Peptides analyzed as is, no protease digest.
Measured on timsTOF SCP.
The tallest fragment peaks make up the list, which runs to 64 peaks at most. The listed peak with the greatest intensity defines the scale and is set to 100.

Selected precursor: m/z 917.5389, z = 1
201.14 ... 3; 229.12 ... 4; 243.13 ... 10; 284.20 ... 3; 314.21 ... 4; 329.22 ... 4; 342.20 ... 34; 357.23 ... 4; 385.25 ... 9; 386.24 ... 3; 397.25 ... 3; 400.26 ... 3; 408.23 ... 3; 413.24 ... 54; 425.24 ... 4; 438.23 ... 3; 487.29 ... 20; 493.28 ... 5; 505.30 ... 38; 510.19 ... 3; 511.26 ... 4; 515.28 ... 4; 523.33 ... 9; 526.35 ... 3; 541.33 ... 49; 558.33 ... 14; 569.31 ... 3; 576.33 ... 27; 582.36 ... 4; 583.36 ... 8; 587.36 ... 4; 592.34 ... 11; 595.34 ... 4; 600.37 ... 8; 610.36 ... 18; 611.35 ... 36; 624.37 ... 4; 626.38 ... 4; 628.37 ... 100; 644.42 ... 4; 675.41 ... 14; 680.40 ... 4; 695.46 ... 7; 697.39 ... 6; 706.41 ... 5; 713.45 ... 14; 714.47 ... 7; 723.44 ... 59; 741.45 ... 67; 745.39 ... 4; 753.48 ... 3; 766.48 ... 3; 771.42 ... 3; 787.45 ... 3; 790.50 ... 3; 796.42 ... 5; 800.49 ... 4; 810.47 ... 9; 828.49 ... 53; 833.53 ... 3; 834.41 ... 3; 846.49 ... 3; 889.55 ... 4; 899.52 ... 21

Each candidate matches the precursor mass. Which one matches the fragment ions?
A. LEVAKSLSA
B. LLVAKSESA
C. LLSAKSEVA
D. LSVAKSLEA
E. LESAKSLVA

A

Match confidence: 0.99
Interpreted peaks: 505.30 (y5), 576.33 (y6), 675.41 (y7), 243.13 (b2), 342.20 (b3), 413.24 (b4), 541.33 (b5), 628.37 (b6), 741.45 (b7), 828.49 (b8), 487.29 (y5-H2O), 558.33 (y6-H2O), 523.33 (b5-H2O), 610.36 (b6-H2O), 723.44 (b7-H2O), 810.47 (b8-H2O), 314.21 (a3), 385.25 (a4), 600.37 (a6), 713.45 (a7), 800.49 (a8), 899.52 (precursor-H2O), 229.12 (int(EV)), 329.22 (int(KSL)), 386.24 (int(VAKS)), 400.26 (int(AKSL))